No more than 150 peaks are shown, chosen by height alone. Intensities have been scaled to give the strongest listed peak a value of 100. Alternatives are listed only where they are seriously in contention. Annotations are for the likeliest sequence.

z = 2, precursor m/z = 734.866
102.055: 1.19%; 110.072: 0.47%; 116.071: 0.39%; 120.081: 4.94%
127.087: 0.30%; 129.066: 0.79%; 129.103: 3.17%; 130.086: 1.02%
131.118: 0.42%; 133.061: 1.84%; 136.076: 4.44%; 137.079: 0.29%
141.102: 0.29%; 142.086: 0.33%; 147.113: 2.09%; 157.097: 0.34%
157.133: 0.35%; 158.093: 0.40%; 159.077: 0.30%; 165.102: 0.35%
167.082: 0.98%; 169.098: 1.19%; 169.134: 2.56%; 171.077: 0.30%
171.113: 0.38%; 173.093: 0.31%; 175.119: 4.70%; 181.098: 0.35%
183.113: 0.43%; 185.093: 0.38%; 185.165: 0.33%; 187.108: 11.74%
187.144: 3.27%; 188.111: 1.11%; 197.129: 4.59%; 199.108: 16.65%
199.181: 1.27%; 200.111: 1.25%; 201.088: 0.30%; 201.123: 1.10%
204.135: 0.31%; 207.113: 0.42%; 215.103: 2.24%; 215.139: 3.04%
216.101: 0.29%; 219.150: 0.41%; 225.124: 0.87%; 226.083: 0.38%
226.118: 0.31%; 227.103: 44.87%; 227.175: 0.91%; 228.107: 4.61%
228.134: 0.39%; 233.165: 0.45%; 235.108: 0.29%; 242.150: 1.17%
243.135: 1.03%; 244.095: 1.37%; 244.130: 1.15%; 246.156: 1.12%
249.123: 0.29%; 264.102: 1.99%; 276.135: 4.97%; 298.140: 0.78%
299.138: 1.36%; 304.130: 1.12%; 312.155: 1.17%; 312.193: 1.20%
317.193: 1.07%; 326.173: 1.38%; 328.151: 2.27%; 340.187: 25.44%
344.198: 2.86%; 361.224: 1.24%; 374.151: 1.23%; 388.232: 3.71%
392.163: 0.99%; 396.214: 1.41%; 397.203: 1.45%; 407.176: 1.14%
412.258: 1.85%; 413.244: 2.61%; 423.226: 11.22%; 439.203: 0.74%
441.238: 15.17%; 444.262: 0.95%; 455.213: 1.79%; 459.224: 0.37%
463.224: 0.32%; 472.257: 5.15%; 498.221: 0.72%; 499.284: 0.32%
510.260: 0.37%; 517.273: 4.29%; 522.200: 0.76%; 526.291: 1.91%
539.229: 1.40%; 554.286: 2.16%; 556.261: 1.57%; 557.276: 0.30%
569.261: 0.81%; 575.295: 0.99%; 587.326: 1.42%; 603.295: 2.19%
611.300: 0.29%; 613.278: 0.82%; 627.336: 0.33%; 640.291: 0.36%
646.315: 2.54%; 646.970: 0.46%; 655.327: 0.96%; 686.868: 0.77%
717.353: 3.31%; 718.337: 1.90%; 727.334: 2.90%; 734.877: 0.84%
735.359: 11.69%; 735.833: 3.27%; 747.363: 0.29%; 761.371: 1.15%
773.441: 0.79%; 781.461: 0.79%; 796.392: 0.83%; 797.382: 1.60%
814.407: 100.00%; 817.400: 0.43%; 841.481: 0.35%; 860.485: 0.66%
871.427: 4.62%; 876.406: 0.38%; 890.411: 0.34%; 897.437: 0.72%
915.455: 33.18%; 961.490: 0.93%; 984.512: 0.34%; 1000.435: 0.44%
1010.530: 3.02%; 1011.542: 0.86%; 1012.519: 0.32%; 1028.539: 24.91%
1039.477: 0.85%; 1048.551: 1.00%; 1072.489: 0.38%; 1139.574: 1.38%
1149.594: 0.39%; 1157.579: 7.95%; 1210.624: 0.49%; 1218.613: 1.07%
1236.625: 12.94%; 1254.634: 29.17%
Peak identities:
175.119 y1 +R
246.156 y2 +A
317.193 y3 +A
388.232 y4 +A
517.273 y5 +E
646.315 y6 +E
717.353 y7 +A
814.407 y8 +P
915.455 y9 +T
1028.539 y10 +L
1157.579 y11 +E
1254.634 y12 +P
215.103 b2 +DV
312.155 b3 +P
554.286 b5 +EL
655.327 b6 +T
158.093 y1-NH3
796.392 y8-H2O
797.382 y8-NH3
897.437 y9-H2O
1010.530 y10-H2O
1139.574 y11-H2O
1236.625 y12-H2O
187.108 a2
526.291 a5
627.336 a6
141.102 internal-PA-CO
169.098 internal-PA
169.134 internal-VP-CO
171.113 internal-TP-CO
173.093 internal-AE-CO
181.098 internal-TP-H2O
187.144 internal-LT-CO
197.129 internal-VP
199.108 internal-TP
201.088 internal-AE
215.139 internal-LT
225.124 internal-EL-H2O
227.103 internal-PE
243.135 internal-EL
298.140 internal-PAE
312.193 internal-LTP
326.173 internal-VPE
340.187 internal-PEL
441.238 internal-PELT
498.221 internal-PAEEA
569.261 internal-PAEEAA
102.055 immonium E
188.111 a2 iso1
200.111 internal-TP iso1
228.107 internal-PE iso1
1011.542 y10-H2O iso1
Possible identities:
1. DVPELTPAEEAAAR - 99%
Modifications: none; Chemical formula: C62H101N17O24; Calculated mass: 1467.7205 Da; Bonds covered: 12 of 13; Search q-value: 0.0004; Protein's organism: Sordaria macrospora; Neutral mass: 1467.717 Da

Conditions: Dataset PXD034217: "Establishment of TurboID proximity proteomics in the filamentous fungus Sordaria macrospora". The sample was obtained from Sordaria macrospora. Conditions of this sample: material: mycelium; medium: Sordaria Westergaard's medium with 50 nM biotin and 40 mg/L arginine; time: 4 days growth; treatment: biotin boost 10 µM, 30 min; extract: biotin affinity purification (Strep-Tactin). Cleavage enzyme: trypsin. Recorded on Q Exactive HF. Where isotope peaks gave a fragment's charge, it was converted to its singly charged m/z.